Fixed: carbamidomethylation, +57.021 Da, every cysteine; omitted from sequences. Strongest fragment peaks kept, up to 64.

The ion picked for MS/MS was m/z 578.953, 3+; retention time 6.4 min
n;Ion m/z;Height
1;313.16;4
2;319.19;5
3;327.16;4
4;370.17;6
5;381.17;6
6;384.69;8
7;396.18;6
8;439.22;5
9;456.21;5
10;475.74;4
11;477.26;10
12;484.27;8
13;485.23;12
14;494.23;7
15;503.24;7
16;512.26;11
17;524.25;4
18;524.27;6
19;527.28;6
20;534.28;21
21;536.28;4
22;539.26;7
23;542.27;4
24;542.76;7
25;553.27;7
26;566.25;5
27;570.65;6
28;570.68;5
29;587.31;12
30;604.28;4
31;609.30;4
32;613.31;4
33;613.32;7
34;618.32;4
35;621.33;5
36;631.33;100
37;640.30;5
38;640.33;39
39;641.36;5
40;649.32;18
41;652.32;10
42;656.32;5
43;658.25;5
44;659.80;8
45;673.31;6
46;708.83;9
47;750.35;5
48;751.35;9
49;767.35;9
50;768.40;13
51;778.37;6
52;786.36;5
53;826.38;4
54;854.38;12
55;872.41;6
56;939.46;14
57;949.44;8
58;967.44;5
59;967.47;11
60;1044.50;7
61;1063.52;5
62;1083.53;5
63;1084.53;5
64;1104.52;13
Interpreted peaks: 319.19 = y(3) | 384.69 = y(8)++ | 456.21 = b(4) | 475.74 = y(10)-H2O++ | 477.26 = y(5) | 485.23 = internal-PGSATA | 512.26 = internal-PVDSL | 534.28 = y(6) | 542.27 = y(11)++ | 613.32 = y(7)-H2O | 631.33 = y(7) | 640.33 = y(13)++ | 652.32 = b(6) | 673.31 = b(13)++ | 708.83 = b(14)++ | 750.35 = b(15)-H2O++ | 751.35 = y(8)-NH3 | 767.35 = b(7) | 768.40 = y(8) | 786.36 = b(16)-NH3++ | 826.38 = a(8) | 854.38 = b(8) | 939.46 = a(9) | 949.44 = b(9)-H2O | 967.47 = b(9) | 1083.53 = y(11) | 1084.53 = y(11) isotope | 1104.52 = b(10)
Interpretation: [Glu->pyro-Glu]-ESEKPVDSLHPGSATAK (confidence 0.60)
Measured neutral mass: 1733.837 Da

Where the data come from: Sample details: organism: Macaca fascicularis; material: sperm. Digested with trypsin. The instrument in this experiment was timsTOF Pro.